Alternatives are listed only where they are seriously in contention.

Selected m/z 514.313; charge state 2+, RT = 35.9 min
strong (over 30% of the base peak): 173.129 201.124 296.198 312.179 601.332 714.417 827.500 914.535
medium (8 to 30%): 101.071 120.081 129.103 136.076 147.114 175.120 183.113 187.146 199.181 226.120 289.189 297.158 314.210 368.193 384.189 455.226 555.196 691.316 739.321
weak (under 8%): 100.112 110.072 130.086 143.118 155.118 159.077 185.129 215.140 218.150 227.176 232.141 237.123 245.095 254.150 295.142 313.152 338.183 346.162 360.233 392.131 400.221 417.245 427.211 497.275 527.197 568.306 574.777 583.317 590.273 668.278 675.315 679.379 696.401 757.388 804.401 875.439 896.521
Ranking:
1) ISLLSPQAAK (0.99)
Elemental formula: C46H82N12O14
Intensity explained: 71%
Bond coverage: 8 of 9
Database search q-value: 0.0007
Protein match: Altered inheritance of mitochondria protein 24, mitochondrial (AIM24, P47127)
Location: 15-24
Precursor neutral mass: 1026.611 Da
Specificity: one end was not made by the enzyme
Stretches of unproven order: S5-P6
Fragment annotation:
| m/z | ion |
|---|---|
| 147.114 | y1 |
| 218.150 | y2 |
| 289.189 | y3 |
| 417.245 | y4 |
| 601.332 | y6 |
| 714.417 | y7 |
| 827.500 | y8 |
| 914.535 | y9 |
| 201.124 | b2 |
| 314.210 | b3 |
| 129.103 | y1-18 |
| 130.086 | y1-17 |
| 400.221 | y4-17 |
| 497.275 | y5-17 |
| 583.317 | y6-18 |
| 696.401 | y7-18 |
| 896.521 | y9-18 |
| 183.113 | b2-18 |
| 296.198 | b3-18 |
| 173.129 | a2 |
| 199.181 | int LL-28 |
| 226.120 | int PQ |
| 227.176 | int LL |
| 295.142 | int SPQ-18 |
| 297.158 | int PQA |
| 313.152 | int SPQ |
| 368.193 | int PQAA |
| 384.189 | int SPQA |
| 101.071 | Q immonium |

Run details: Species: Saccharomyces cerevisiae. The digest was prepared with trypsin. The fragmentation method was HCD.